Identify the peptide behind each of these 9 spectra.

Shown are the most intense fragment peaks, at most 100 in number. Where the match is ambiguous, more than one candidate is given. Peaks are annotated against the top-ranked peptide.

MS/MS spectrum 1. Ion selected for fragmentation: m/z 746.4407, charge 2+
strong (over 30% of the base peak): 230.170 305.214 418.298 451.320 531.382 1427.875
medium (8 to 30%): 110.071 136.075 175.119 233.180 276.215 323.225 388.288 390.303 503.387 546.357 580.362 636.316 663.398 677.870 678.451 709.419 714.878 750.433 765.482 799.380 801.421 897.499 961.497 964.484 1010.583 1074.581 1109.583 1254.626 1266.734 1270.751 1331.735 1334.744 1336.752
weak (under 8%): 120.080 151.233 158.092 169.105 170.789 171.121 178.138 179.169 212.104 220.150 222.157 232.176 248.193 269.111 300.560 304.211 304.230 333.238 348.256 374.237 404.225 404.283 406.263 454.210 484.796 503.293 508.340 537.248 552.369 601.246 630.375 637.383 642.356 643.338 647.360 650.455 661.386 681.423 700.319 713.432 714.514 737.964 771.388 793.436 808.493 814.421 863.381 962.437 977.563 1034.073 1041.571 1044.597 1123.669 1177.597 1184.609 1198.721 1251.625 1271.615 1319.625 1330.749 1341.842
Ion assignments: 451.32 [y1] | 580.36 [y2] | 961.50 [y5] | 1074.58 [y6] | 418.30 [b1] | 531.38 [b2] | 678.45 [b3] | 765.48 [b4] | 663.40 [y3-CH4SO] | 750.43 [y4-CH4SO] | 897.50 [y5-CH4SO] | 1010.58 [y6-CH4SO] | 977.56 [b6-CH4SO] | 390.30 [a1] | 503.39 [a2] | 650.46 [a3] | 120.08 [Imm-F] | 305.21 [cleaved tag]
Suggested sequence: (tmtpro)-LIFSM(ox)EK(tmtpro)
Estimated confidence: 0.99

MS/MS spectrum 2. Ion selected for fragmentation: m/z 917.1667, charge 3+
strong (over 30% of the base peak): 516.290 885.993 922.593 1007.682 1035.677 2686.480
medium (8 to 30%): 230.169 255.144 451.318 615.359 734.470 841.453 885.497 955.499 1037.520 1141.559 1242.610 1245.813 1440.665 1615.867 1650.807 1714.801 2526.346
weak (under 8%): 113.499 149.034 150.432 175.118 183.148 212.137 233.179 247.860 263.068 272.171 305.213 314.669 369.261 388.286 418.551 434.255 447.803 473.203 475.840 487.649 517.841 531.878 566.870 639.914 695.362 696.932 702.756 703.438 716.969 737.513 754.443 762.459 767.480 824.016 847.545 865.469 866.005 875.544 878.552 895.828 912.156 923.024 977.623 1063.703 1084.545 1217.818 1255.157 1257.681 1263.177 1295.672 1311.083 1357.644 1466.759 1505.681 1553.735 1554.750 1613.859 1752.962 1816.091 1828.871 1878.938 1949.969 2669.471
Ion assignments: 175.12 [y1] | 272.17 [y2] | 516.29 [y4] | 615.36 [y5] | 841.45 [y7] | 955.50 [y8] | 1084.55 [y9] | 1141.56 [y10] | 1242.61 [y11] | 1357.64 [y12] | 1714.80 [y15] | 737.51 [b1] | 369.26 [b1++] | 922.59 [b3] | 1035.68 [b4] | 566.87 [b5++] | 1245.81 [b6] | 696.93 [b7++] | 754.44 [b8++] | 255.14 [y2-NH3] | 1440.67 [y13-CH4SO] | 1650.81 [y15-CH4SO] | 1007.68 [a4] | 1217.82 [a6] | 895.83 [precursor-CH4SO+++] | 473.20 [int(PIM(ox)D)] | 305.21 [cleaved tag]
Suggested sequence: (tmtpro)-K(tmtpro)ANIPIM(ox)DTGENPEVPFPR
Estimated confidence: 0.99

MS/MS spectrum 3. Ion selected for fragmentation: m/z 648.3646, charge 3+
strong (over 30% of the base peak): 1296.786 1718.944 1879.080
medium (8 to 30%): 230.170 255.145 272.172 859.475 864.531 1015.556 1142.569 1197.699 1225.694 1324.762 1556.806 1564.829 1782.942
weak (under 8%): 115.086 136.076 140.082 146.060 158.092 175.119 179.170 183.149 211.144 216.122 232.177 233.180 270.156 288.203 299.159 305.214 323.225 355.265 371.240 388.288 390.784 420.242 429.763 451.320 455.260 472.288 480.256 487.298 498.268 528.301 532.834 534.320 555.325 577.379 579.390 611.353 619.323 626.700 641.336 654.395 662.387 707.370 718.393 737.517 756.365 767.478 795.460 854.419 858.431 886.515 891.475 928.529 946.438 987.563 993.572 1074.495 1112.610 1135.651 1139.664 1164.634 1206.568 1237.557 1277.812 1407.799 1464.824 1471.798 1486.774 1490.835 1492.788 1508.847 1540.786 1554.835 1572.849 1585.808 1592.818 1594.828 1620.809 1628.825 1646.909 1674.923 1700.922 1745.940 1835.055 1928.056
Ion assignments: 175.12 [y1] | 272.17 [y2] | 371.24 [y3] | 472.29 [y4] | 619.32 [y5] | 718.39 [y6] | 928.53 [y8] | 1206.57 [y10] | 737.52 [b1] | 886.52 [b2] | 1015.56 [b3] | 1112.61 [b4] | 1225.69 [b5] | 1324.76 [b6] | 1471.80 [b7] | 1572.85 [b8] | 158.09 [y1-NH3] | 255.15 [y2-NH3] | 455.26 [y4-NH3] | 555.33 [y5-CH4SO] | 654.40 [y6-CH4SO] | 767.48 [y7-CH4SO] | 864.53 [y8-CH4SO] | 993.57 [y9-CH4SO] | 1142.57 [y10-CH4SO] | 1407.80 [b7-CH4SO] | 1508.85 [b8-CH4SO] | 1554.84 [b8-H2O] | 987.56 [a3] | 1197.70 [a5] | 305.21 [cleaved tag]
Suggested sequence: [+304.2071]-K[+304.2071]C[+45.9877]EPIVM[+15.9949]TVPR
Estimated confidence: 0.90

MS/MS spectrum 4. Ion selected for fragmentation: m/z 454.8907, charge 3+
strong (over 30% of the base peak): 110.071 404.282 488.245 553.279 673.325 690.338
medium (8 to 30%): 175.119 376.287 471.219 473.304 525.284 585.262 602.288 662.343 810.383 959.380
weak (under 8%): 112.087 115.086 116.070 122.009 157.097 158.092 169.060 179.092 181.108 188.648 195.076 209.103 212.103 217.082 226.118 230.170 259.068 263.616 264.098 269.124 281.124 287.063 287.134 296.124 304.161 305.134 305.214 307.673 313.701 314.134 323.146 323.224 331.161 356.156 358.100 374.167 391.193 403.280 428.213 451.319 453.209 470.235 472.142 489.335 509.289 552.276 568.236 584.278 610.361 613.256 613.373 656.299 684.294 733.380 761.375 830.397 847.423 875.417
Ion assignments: 175.12 [y1] | 304.16 [y2] | 391.19 [y3] | 488.25 [y4] | 602.29 [y5] | 673.33 [y6] | 810.38 [y7] | 959.38 [y8] | 404.28 [b1] | 553.28 [b2] | 690.34 [b3] | 761.38 [b4] | 875.42 [b5] | 158.09 [y1-NH3] | 287.13 [y2-NH3] | 374.17 [y3-NH3] | 470.24 [y4-H2O] | 471.22 [y4-NH3] | 584.28 [y5-H2O] | 585.26 [y5-NH3] | 656.30 [y6-NH3] | 376.29 [a1] | 525.28 [a2] | 662.34 [a3] | 733.38 [a4] | 847.42 [a5] | 181.11 [int(HA-CO)] | 209.10 [int(HA)] | 212.10 [int(NP)] | 217.08 [int(SE)] | 259.07 [int(C[+45.9877]H-CO)] | 287.06 [int(C[+45.9877]H)] | 296.12 [int(PSE-H2O)] | 314.13 [int(PSE)] | 323.15 [int(HAN)] | 358.10 [int(C[+45.9877]HA)] | 472.14 [int(C[+45.9877]HAN)] | 110.07 [Imm-H] | 112.09 [Imm-R-NH3] | 305.21 [cleaved tag]
Suggested sequence: [+304.2071]-VC[+45.9877]HANPSER
Estimated confidence: 0.90

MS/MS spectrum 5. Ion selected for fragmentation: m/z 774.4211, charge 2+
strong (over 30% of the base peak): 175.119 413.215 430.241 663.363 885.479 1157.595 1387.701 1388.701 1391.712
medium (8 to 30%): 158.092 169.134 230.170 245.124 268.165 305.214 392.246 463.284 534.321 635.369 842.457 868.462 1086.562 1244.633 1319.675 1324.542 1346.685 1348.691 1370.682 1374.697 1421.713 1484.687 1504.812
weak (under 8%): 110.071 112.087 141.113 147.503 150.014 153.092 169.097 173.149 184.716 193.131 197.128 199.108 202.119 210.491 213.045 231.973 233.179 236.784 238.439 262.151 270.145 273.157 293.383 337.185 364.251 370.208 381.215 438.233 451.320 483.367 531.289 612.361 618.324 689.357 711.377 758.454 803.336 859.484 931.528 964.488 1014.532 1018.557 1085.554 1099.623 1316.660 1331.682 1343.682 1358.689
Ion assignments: 175.12 [y1] | 262.15 [y2] | 430.24 [y4] | 531.29 [y5] | 618.32 [y6] | 689.36 [y7] | 885.48 [y9] | 1085.55 [y11] | 392.25 [b1] | 463.28 [b2] | 534.32 [b3] | 663.36 [b4] | 859.48 [b6] | 158.09 [y1-NH3] | 245.12 [y2-NH3] | 413.22 [y4-NH3] | 364.25 [a1] | 635.37 [a4] | 268.17 [int(PVA)] | 270.15 [int(TPA)] | 112.09 [Imm-R-NH3] | 305.21 [cleaved tag]
Suggested sequence: (tmtpro)-SAAEPVASTPASR
Estimated confidence: 0.99

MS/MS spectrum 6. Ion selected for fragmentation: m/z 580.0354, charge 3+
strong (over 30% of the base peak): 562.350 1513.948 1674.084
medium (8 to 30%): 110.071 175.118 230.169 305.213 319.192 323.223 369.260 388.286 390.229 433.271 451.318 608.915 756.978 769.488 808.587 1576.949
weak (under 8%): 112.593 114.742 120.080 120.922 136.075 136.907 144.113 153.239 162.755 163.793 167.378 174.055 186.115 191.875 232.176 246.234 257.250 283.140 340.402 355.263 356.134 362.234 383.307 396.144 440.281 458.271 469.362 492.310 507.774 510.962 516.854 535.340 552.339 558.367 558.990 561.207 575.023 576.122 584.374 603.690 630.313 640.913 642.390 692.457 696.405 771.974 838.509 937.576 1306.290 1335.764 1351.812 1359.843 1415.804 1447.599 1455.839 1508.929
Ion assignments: 175.12 [y1] | 458.27 [y4] | 642.39 [y6] | 369.26 [b1++] | 492.31 [b3++] | 584.37 [b5++] | 640.91 [b6++] | 838.51 [y8-CH4SO] | 937.58 [y9-CH4SO] | 808.59 [a2] | 305.21 [cleaved tag]
Suggested sequence: (tmtpro)-K(tmtpro)VM(ox)LALPSVR
Estimated confidence: 0.90

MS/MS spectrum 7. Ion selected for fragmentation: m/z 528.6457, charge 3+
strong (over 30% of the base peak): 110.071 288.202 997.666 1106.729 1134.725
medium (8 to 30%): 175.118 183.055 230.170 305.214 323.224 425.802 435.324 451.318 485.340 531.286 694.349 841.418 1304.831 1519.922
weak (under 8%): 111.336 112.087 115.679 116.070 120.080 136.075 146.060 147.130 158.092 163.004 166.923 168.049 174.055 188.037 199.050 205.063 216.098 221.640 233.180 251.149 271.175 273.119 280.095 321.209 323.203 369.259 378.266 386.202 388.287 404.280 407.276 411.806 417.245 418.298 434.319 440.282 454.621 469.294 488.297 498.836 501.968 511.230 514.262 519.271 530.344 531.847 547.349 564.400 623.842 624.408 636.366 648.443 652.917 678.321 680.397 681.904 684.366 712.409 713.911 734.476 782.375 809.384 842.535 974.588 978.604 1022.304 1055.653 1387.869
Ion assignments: 280.10 [y2] | 369.26 [b1++] | 425.80 [b2++] | 997.67 [b3] | 1134.73 [b4] | 624.41 [b5++] | 1304.83 [b6] | 652.92 [b6++] | 216.10 [y2-CH4SO] | 273.12 [y3-CH4SO] | 386.20 [y4-CH4SO] | 1387.87 [b7-CH4SO] | 1106.73 [a4] | 110.07 [Imm-H] | 120.08 [Imm-F] | 305.21 [cleaved tag]
Suggested sequence: (tmtpro)-K(tmtpro)LFHLGM(ox)N
Estimated confidence: 0.95

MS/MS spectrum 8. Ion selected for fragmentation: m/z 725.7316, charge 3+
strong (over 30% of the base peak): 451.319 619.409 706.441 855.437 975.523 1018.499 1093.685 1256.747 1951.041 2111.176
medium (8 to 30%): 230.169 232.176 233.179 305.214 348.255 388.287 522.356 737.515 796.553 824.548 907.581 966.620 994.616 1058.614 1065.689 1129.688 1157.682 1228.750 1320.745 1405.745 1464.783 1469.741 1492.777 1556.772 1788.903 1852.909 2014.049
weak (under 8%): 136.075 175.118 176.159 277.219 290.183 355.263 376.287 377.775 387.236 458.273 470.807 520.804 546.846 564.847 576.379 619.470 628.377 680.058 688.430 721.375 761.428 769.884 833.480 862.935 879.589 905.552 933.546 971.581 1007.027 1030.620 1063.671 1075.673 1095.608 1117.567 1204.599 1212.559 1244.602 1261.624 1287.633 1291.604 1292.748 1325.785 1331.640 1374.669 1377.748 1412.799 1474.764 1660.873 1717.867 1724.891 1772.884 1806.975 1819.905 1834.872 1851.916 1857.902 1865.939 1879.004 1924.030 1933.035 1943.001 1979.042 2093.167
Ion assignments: 451.32 [y1] | 522.36 [y2] | 619.41 [y3] | 706.44 [y4] | 855.44 [y5] | 1018.50 [y6] | 1117.57 [y7] | 1204.60 [y8] | 737.52 [b1] | 824.55 [b2] | 971.58 [b3] | 1058.61 [b4] | 1157.68 [b5] | 1320.75 [b6] | 1469.74 [b7] | 1556.77 [b8] | 862.94 [b10++] | 688.43 [y4-H2O] | 1287.63 [y9-CH4SO] | 1374.67 [y10-CH4SO] | 907.58 [b3-CH4SO] | 994.62 [b4-CH4SO] | 520.80 [b4-H2O++] | 1093.69 [b5-CH4SO] | 1256.75 [b6-CH4SO] | 1405.75 [b7-CH4SO] | 1492.78 [b8-CH4SO] | 769.88 [b8-H2O++] | 1660.87 [b10-CH4SO] | 796.55 [a2] | 1030.62 [a4] | 1129.69 [a5] | 1292.75 [a6] | 136.08 [Imm-Y] | 305.21 [cleaved tag]
Suggested sequence: [+304.2071]-K[+304.2071]SM[+15.9949]SVYC[+45.9877]SPAK[+304.2071]
Estimated confidence: 0.90

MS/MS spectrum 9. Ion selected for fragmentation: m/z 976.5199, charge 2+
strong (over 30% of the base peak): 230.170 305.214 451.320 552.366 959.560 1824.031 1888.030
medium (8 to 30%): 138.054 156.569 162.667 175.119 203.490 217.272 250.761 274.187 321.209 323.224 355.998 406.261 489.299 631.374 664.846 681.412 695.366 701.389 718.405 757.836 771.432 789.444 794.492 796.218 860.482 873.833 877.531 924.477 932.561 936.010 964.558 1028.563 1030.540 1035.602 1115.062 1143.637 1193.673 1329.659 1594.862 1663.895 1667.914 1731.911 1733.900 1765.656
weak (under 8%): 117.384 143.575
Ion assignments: 451.32 [y1] | 552.37 [y2] | 681.41 [y3] | 794.49 [y4] | 1028.56 [y6] | 664.85 [y10++] | 406.26 [b1] | 695.37 [b4] | 924.48 [b7] | 877.53 [y5-CH4SO] | 964.56 [y6-CH4SO] | 1035.60 [y7-CH4SO] | 1193.67 [y9-CH4SO] | 489.30 [b2-CH4SO] | 631.37 [b4-CH4SO] | 718.41 [b5-CH4SO] | 789.44 [b6-CH4SO] | 860.48 [b7-CH4SO] | 305.21 [cleaved tag]
Suggested sequence: (tmtpro)-TM(ox)AASAASM(ox)IETK(tmtpro)
Estimated confidence: 0.99

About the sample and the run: The sample was prepared from Mus musculus. Protein digestion was performed with trypsin. The instrument was Orbitrap Fusion Lumos.